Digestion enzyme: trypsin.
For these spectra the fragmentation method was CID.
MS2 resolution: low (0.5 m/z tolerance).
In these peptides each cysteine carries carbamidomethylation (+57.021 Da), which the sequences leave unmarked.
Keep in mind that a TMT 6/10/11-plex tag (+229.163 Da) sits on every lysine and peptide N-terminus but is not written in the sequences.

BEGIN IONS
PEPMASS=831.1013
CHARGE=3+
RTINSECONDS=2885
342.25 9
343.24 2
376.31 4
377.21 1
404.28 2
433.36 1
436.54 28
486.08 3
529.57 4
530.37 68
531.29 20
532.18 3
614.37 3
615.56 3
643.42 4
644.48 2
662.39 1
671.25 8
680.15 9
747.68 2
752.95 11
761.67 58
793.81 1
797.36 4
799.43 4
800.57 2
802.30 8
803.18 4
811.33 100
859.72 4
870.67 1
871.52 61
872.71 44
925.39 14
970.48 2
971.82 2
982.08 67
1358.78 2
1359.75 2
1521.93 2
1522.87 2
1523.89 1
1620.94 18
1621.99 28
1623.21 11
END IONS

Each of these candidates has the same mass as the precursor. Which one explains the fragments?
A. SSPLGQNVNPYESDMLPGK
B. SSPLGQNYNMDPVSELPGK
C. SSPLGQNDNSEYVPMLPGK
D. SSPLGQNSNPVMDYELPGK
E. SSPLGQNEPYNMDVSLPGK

Answer: C (SSPLGQNDNSEYVPMLPGK). b and y ions with a match: 8 for A, 9 for B, 15 for C, 8 for D and 8 for E.

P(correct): 99%
Interpreted peaks:
- 376.31: y1
- 377.21: y1 13C
- 404.28: b2
- 433.36: y2
- 436.54: y6^2
- 486.08: y7^2
- 530.37: y3
- 531.29: y3 13C
- 614.37: b4
- 615.56: b10^2
- 643.42: y4
- 644.48: y4 13C
- 680.15: b11^2
- 761.67: b12^2
- 799.43: b6
- 800.57: b6 13C
- 802.30: b13-H2O^2 or b13-NH3^2
- 811.33: b13^2
- 859.72: b14^2
- 871.52: y6
- 872.71: y6 13C
- 925.39: b15^2
- 970.48: y7
- 1358.78: b11
- 1359.75: b11 13C
- 1620.94: b13